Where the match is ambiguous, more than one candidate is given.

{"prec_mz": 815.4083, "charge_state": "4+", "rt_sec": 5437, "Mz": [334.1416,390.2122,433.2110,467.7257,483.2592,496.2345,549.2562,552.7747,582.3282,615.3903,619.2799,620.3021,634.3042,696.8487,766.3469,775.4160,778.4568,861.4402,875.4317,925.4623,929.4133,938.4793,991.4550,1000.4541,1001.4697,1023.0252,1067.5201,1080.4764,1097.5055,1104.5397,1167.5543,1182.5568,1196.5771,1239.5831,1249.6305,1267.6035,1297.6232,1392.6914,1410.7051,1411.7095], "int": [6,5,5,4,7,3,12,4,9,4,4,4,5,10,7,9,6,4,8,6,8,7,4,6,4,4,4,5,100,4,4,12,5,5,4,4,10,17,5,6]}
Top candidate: M[+15.9949]KE[-18.0106]IAEAYLGYPVTNAVITVPAYFNDSQR
Reliability: 0.20
Runners-up: M[+15.9949]KEIAE[-18.0106]AYLGYPVTNAVITVPAYFNDSQR 0.20
The site of the modification is ambiguous.
Precursor neutral mass: 3257.604 Da
Peaks accounted for for the first candidate: y3 +SQR at 390.21, y5 +ND at 619.28, y6 +F at 766.35, y7 +Y at 929.41, y8 +A at 1000.45, y9 +P at 1097.51, y9^2+ at 549.26, y10 +V at 1196.58, y11 +T at 1297.62, y12 +I at 1410.71, b8^2+ at 467.73, b10 +LG at 1104.54, b10^2+ at 552.77, b11 +Y at 1267.60, b11^2+ at 634.30, b16^2+ at 875.43, y9-NH3 at 1080.48, y12-H2O at 1392.69, y12-H2O^2+ at 696.85, b19-H2O^2+ at 1023.03, int PVTNA at 483.26, int PVTNAV at 582.33, y12 iso1 at 1411.71

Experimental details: The sample was obtained from Homo sapiens. Sample conditions: strain: HEK293T; material: cells; genotype: overexpression of Flag-tagged human RIPK1; treatment: anti-Flag pull-down of Flag-RIPK1; extract: anti-Flag immunoprecipitate, in-gel tryptic digest. Proteins were proteolysed with trypsin. Data were collected with HCD fragmentation on Orbitrap Fusion.